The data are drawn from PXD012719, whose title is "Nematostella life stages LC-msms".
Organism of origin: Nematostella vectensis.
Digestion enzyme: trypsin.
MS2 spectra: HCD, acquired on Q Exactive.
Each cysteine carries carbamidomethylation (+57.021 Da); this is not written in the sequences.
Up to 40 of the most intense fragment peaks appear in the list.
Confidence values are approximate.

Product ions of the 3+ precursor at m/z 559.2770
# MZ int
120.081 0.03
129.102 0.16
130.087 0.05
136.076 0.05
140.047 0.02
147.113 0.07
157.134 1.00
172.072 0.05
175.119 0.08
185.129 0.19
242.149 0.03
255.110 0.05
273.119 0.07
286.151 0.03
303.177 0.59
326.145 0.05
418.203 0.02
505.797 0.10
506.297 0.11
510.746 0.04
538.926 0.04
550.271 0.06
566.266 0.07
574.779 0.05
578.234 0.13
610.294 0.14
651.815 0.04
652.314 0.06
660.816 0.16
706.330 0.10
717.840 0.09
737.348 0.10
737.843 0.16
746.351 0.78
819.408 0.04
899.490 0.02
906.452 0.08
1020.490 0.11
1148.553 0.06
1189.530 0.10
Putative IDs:
* AIGNTAQNSLKCDQR	0.99
Formula: C66H114N24O25S | Share of listed intensity explained: 83% | Bonds covered: 13 of 14 | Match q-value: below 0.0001 | Observed mass: 1674.809 Da
Interpreted peaks:
157.134 → a2
746.351 → y13(2+)
303.177 → y2
185.129 → b2
660.816 → y11(2+)
737.843 → y13-17(2+)
610.294 → y10(2+)
578.234 → y4
1020.490 → y8
737.348 → y13-18(2+)
706.330 → y5
717.840 → y12(2+)
906.452 → y7
175.119 → y1
273.119 → int GNT
566.266 → y9-17(2+)
652.314 → y11-17(2+)
1148.553 → y9
255.110 → int GNT-18
172.072 → int GN
574.779 → y9(2+)
651.815 → y11-18(2+)
510.746 → y8(2+)
819.408 → y6
242.149 → b3
286.151 → y2-17
418.203 → y3